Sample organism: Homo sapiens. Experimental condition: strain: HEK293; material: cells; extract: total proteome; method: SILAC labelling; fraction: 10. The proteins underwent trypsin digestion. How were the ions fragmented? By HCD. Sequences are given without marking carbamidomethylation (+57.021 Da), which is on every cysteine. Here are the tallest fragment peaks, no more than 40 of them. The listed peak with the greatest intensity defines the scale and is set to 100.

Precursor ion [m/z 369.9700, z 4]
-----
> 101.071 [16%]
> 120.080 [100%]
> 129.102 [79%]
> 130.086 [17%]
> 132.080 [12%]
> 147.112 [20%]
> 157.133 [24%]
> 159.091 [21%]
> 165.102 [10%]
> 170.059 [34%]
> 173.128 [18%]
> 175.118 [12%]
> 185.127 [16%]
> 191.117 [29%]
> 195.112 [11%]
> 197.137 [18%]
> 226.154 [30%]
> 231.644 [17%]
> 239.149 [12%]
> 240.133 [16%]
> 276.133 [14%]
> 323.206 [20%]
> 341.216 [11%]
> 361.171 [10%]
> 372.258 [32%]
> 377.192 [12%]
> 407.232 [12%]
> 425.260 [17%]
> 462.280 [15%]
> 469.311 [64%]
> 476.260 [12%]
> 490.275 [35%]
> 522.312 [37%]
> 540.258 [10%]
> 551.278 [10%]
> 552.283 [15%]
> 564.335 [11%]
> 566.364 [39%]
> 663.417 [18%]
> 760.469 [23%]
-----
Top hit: LAFQ(deam)QKPPPPPKK (45%) / LAFQQ(deam)KPPPPPKK (40%) / LAFQQKPPPPPKK with an M+1 precursor (15%)
Protein: ATP-dependent clpX-like chaperone, mitochondrial (CLPX, O76031)
Location: 159-171
Fragment annotation (best match): Imm-F (120.080); y1-H2O (129.102); y4 (469.311); y5 (566.364); y3 (372.258); a2 (157.133); y7 (760.469); y1 (147.112); internal KPP (323.206); y6 (663.417); y1-NH3 (130.086); b2 (185.127); Imm-Q (101.071)